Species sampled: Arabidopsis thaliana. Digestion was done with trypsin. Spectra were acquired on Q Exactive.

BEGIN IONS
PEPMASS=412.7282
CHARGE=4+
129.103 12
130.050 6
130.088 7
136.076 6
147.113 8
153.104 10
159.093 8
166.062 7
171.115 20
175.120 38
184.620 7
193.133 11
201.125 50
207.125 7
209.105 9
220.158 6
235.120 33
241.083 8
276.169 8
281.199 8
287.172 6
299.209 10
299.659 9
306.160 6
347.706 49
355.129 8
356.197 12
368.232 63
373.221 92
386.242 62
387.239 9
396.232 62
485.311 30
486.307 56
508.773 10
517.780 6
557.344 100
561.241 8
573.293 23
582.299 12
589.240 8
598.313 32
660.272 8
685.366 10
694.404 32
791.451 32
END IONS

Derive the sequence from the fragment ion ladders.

The precursor, m/z 412.7282 with charge state 4+, has neutral mass 1646.884 Da.

Take water plus a proton (19.018) as the start and read the y series from the C-terminus:
y1 175.120: +156.102 = R
y2 276.169: +101.049 = T
y3 373.221: +97.052 = P
y4 486.307: +113.086 = L/I
y5 557.344: +71.037 = A
y6 694.404: +137.060 = H
y7 791.451: +97.047 = P
From the last y ion up to MH+: 856.44 = an unassigned stretch

b ions: N-terminus first, starting mass one proton (1.007):
b(n) 299.209: +298.202 = an unassigned stretch
b(n) 386.242: +87.033 = S
b(n) 485.311: +99.069 = V

b 485.311 plus y 791.451 differs from the neutral mass plus two protons by 372.14 = an unassigned stretch

So far the sequence reads [gap 298.202]SV[gap 372.14]PHALPTR, with masses in place of the unread parts. Read L as L or I.

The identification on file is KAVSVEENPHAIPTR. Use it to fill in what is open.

KAV weighs 298.200, for the gap of 298.202.
EEN weighs 372.128, for the gap of 372.14.
Whole peptide: calculated 1646.874 Da, measured 1646.884.

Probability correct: 99%
Fragment matches: 557.34 (y5); 373.22 (y3); 368.23 (b4-H2O); 386.24 (b4); 396.23 (y7^2); 486.31 (y4); 347.71 (y6^2); 175.12 (y1); 235.12 (PH internal); 694.40 (y6); 791.45 (y7); 485.31 (b5); 171.12 (AV internal); 582.30 (y10^2); 356.20 (y3-NH3); 299.21 (b3); 508.77 (y9-H2O^2); 209.11 (HA internal); 276.17 (y2); 281.20 (b3-H2O); 184.62 (b4-H2O^2); 207.13 (PH-CO internal); 517.78 (y9^2); 306.16 (PHA internal)